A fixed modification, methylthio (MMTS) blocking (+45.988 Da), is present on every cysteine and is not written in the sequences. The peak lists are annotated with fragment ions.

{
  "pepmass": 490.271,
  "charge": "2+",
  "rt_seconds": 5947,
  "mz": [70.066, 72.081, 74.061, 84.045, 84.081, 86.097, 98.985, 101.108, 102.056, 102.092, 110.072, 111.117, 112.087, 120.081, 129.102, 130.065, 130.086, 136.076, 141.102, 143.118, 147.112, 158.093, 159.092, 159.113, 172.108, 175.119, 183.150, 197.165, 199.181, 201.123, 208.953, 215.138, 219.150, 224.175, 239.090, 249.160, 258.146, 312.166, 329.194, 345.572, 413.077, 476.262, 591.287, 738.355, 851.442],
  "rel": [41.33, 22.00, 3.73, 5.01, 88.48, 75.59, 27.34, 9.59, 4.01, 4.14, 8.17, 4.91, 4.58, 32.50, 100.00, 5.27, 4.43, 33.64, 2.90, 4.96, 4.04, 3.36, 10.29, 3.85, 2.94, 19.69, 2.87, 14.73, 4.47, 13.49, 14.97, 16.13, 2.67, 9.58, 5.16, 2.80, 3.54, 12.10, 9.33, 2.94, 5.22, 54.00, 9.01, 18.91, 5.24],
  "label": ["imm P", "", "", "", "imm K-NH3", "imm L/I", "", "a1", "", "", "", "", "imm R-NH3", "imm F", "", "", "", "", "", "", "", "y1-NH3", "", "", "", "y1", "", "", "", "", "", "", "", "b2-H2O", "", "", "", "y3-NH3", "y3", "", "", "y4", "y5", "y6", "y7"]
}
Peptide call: KLFDFPGR (near certain, 99%)
Modifications: none; Chemical formula: C47H70N12O11; Monoisotopic mass: 978.5287 Da; Matched intensity: 54%; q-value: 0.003; Measured neutral mass: 978.527 Da

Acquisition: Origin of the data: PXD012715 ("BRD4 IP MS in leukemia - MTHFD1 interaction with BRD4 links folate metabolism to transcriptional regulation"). Origin (species): Homo sapiens. Experimental condition: material: nuclear extract of leukemia cells; treatment: anti-BRD4 pull-down; extract: BRD4 immunopurification, on-bead digest. Protease used: trypsin. Instrument: Q Exactive (fragmentation by HCD).